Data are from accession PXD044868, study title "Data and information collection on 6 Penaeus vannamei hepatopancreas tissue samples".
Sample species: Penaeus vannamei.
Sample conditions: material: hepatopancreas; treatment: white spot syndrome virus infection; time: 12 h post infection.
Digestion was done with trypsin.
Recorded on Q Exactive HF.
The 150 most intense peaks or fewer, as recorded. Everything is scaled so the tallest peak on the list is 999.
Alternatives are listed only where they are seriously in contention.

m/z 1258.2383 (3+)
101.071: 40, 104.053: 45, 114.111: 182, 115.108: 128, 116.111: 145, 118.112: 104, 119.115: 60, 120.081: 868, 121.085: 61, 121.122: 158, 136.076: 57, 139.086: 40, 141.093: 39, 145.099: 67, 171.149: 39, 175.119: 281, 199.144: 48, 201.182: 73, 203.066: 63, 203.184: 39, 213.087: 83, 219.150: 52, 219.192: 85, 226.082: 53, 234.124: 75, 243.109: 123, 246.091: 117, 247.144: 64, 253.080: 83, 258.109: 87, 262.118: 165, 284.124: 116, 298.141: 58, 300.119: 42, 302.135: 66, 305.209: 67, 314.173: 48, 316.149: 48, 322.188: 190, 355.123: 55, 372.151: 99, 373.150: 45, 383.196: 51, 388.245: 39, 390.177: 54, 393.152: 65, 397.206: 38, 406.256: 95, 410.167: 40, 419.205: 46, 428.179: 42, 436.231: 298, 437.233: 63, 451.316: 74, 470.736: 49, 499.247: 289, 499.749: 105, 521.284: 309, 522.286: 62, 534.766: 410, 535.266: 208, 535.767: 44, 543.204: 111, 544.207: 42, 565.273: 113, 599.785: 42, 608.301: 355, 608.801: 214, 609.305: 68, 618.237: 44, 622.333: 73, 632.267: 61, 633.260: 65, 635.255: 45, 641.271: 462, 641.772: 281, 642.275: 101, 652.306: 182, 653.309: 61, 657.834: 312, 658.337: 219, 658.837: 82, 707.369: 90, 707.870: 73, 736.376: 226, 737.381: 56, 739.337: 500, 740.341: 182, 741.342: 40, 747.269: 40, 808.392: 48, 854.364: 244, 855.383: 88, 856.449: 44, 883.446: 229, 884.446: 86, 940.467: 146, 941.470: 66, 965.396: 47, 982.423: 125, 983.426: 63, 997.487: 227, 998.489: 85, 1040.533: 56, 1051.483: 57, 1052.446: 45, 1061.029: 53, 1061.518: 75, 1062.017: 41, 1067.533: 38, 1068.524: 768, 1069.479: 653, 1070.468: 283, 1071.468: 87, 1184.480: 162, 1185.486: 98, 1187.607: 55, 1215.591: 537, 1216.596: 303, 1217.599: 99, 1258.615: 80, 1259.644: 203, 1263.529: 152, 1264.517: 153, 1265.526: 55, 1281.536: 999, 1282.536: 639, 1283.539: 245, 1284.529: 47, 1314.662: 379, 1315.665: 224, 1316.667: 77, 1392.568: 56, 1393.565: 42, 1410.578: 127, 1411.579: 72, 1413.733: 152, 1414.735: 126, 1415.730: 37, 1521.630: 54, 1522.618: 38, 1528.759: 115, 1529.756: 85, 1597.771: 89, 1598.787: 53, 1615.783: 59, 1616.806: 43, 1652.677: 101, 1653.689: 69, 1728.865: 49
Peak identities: Imm-Q at 101.071, Imm-M at 104.053, reporter at 114.111, reporter at 115.108, reporter at 116.111, reporter at 118.112, reporter at 119.115, reporter at 121.122, int. VV-CO at 171.149, y1 at 175.119, int. VV at 199.144, int. DS at 203.066, int. PN(deam) at 213.087, int. FV-CO at 219.150, int. NF-CO at 234.124, int. NQ at 243.109, int. MN at 246.091, int. FV at 247.144, int. QE at 258.109, int. NF at 262.118, int. VDS-H2O at 284.124, int. DSI-H2O at 298.141, int. PN(deam)S at 300.119, int. VDS at 302.135, int. VVD at 314.173, int. DSI at 316.149, y2 at 322.188, int. NQE at 372.151, int. FNQ at 390.177, b1 at 406.256, y3-NH3 at 419.205, int. PN(deam)SQ at 428.179, y3 at 436.231, y3 isotope at 437.233, b2 at 521.284, b2 isotope at 522.286, int. PN(deam)SQD at 543.204, int. PN(deam)SQD isotope at 544.207, y4 at 565.273, b3 at 622.333, y11-H2O++ at 632.267, y11++ at 641.271, y11++ isotope at 641.772, y11++ 2nd isotope at 642.275, y5 at 652.306, y5 isotope at 653.309, b4 at 736.376, b4 isotope at 737.381, y6 at 739.337, y6 isotope at 740.341, y6 2nd isotope at 741.342, y7 at 854.364, b5 at 883.446, b5 isotope at 884.446, b6 at 940.467, b6 isotope at 941.470, y8-NH3 at 965.396, y8 at 982.423, y8 isotope at 983.426, b7 at 997.487, b7 isotope at 998.489, a8 at 1040.533, b8 at 1068.524, y10 at 1184.480, y10 isotope at 1185.486, a9 at 1187.607, b9 at 1215.591, b9 isotope at 1216.596, b9 2nd isotope at 1217.599, y11-H2O at 1263.529, y11-NH3 at 1264.517, y11-NH3 isotope at 1265.526, y11 at 1281.536, y11 isotope at 1282.536, y11 2nd isotope at 1283.539, b10 at 1314.662, b10 isotope at 1315.665, b10 2nd isotope at 1316.667, y12-H2O at 1392.568, y12-H2O isotope at 1393.565, y12 at 1410.578, y12 isotope at 1411.579, b11 at 1413.733, b11 isotope at 1414.735, b11 2nd isotope at 1415.730, b12 at 1528.759, b12 isotope at 1529.756, b13-H2O at 1597.771, b13-H2O isotope at 1598.787, b13 at 1615.783, y14 at 1652.677, y14 isotope at 1653.689, b14 at 1728.865
Best hit: (itraq8)-TDTNFGGAFVVDSIMNFNQEPN(deam)SQDSSENFR
Estimated confidence: 90%
Modified residues: an iTRAQ 8-plex tag on the N-terminus and deamidation on N22
Elemental formula: C154[13C]7H238N43[15N]O59S
Mass error: +0.8 ppm
Intensity explained: 67%
Backbone bonds with an ion: 26 of 30
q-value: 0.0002